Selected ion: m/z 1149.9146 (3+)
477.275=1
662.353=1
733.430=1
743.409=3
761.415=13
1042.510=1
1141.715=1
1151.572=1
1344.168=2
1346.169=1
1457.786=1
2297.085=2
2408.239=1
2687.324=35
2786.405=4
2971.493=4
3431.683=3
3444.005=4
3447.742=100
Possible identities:
1. YSIIGQVPPSPTLFSM(ox)HPTTGVITTTSSQLDR - 60%
What each peak is: b4 = 477.28 | b6 = 662.35 | a7 = 733.43 | b7-H2O = 743.41 | b7 = 761.42 | y25^2 = 1344.17 | y25 = 2687.32 | y26 = 2786.41 | y28 = 2971.49 | parent = 3447.74

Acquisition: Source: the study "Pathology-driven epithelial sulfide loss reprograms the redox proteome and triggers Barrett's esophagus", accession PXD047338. Sample species: Homo sapiens. Experimental condition: material: esophageal biopsy. Digest: trypsin. The mass spectrometer was timsTOF Pro 2.